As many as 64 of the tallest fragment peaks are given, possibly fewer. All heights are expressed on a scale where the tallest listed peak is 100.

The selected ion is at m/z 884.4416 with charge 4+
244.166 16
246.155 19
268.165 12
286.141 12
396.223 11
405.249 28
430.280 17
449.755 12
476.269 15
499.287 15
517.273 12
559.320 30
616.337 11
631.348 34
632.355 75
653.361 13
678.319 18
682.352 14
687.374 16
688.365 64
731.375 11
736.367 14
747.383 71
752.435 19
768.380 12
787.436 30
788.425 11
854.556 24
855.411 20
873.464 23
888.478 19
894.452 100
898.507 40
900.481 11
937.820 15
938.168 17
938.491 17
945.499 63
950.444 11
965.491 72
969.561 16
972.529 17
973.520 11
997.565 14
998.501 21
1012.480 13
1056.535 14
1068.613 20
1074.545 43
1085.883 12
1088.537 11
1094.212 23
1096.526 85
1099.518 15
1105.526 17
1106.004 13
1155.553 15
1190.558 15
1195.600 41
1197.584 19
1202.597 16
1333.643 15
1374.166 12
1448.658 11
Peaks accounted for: 246.155 -> y2; 268.165 -> int. PLG; 286.141 -> int. VAD; 405.249 -> int. PPPL; 430.280 -> y4; 559.320 -> y5; 631.348 -> int. PPPLPE; 688.365 -> y6; 787.436 -> y7; 888.478 -> y8; 945.499 -> y9; 1012.480 -> y18++; 1056.535 -> y10-H2O; 1074.545 -> y10; 1096.526 -> y20-H2O++; 1105.526 -> y20++; 1190.558 -> y22++; 1202.597 -> y11; 1333.643 -> y12; 1448.658 -> y13
Interpretation: SAPPPLPEPLGVAVADSHTHLDMQEGTVEEALAR
Posterior probability: 0.90
PTMs: none; Theoretical neutral mass: 3533.7460 Da; Matched intensity: 36%; Bonds covered: 14 of 33; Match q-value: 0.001; From protein: TatD family hydrolase (OGH68_14575, A0ABY6I6F9); Taxon: Streptomyces peucetius; Neutral mass: 3533.737 Da; Order not fixed by the main ion series: S1-V12, A13-V14, A15-D16, S17-L21, A31-L32, A33-R34

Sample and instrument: Source organism: Streptomyces peucetius subsp. caesius. Protease used: trypsin. Instrument: Q Exactive HF, HCD.